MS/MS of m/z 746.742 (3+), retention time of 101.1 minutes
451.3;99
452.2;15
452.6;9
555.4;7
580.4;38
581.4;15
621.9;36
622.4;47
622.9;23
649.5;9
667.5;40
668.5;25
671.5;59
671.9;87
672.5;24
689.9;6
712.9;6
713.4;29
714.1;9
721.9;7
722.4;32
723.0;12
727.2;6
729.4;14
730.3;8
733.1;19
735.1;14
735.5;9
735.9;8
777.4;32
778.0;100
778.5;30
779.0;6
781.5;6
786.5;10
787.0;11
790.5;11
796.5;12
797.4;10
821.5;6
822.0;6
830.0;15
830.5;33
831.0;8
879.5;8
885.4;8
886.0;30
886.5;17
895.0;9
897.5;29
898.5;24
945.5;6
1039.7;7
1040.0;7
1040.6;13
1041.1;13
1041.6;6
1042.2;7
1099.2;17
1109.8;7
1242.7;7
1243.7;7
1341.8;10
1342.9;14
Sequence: [+304.2071]-TFVEYLNAVTESEK[+304.2071]
Probability: 99%
Other contenders: nothing close
Mods: a TMTpro tag on the N-terminus and a TMTpro tag on K14
Molecular formula: C89[13C]14H162N18[15N]4O32
Share of listed intensity explained: 38%
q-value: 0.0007
Order taken from the database: T1-E4, Y5-A8
What each peak is: 451.3 (y1), 452.2 (y1 M+1), 580.4 (y2), 581.4 (y2 M+1), 621.9 (b8 2+), 649.5 (y3-H2O), 667.5 (y3), 671.5 (b9 2+), 712.9 (b10-H2O 2+), 721.9 (b10 2+), 729.4 (y10 2+), 777.4 (b11-H2O 2+), 781.5 (b4), 786.5 (b11 2+), 796.5 (y4), 830.0 (b12 2+), 879.5 (y5-H2O), 897.5 (y5), 1039.7 (b6-H2O), 1242.7 (b8), 1341.8 (b9)

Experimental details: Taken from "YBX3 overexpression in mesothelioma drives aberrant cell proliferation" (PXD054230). The analysed material came from Homo sapiens. Conditions of this sample: material: cultured cells; extract: OOPS interface (RNA-bound proteins); mixed conditions: mesothelioma patient-derived cell lines 7T, 8T, 13T and healthy primary control cells. Digested with trypsin. Acquisition details: instrument Orbitrap Fusion Lumos, fragmentation CID. Fragment masses are of low resolution, good to about 0.5 m/z.